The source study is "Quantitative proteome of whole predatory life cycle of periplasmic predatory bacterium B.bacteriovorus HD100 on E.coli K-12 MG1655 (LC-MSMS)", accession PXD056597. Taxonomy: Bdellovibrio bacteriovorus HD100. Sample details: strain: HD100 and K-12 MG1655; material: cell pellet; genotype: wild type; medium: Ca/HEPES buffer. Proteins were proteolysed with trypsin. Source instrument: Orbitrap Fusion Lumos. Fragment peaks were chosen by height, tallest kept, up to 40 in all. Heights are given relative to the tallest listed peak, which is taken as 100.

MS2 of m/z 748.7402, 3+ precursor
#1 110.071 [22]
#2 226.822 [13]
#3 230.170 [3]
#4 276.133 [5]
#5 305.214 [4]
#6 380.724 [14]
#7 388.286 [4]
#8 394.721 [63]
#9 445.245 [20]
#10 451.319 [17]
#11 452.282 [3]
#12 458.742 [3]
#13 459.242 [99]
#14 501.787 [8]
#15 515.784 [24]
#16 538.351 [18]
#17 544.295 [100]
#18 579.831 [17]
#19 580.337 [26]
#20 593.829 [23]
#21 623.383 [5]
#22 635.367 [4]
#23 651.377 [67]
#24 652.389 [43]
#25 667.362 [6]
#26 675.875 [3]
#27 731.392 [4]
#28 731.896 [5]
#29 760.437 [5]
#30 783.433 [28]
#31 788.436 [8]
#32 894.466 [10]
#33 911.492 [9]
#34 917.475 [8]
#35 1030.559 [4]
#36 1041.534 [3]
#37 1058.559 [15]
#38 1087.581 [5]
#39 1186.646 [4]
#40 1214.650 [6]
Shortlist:
- [+304.2071]-FGAAHELGVFQMNSK[+304.2071] (99%)
Modified residues: a TMTpro tag on the N-terminus and a TMTpro tag on K15
Molecular formula: C89[13C]14H160N22[15N]4O27S
Monoisotopic mass: 2243.2018 Da
Precursor error: -1.4 ppm
Taxon: Bdellovibrio bacteriovorus
Residues the ladder does not order: G2-A3
Peak annotations: {"immonium H": 110.071, "int FQ": 276.133, "tag ion": 305.214, "b5 2+": 394.721, "y1": 451.319, "b1": 452.282, "b6 2+": 459.242, "b7 2+": 515.784, "y2": 538.351, "b8 2+": 544.295, "b3": 580.337, "b9 2+": 593.829, "a4": 623.383, "y3-NH3": 635.367, "b4": 651.377, "y3": 652.389, "b10 2+": 667.362, "b11 2+": 731.392, "b11 2+ iso1": 731.896, "a5": 760.437, "y4": 783.433, "b5": 788.436, "y5-NH3": 894.466, "y5": 911.492, "b6": 917.475, "b7": 1030.559, "y6-NH3": 1041.534, "y6": 1058.559, "b8": 1087.581, "b9": 1186.646, "y8": 1214.650}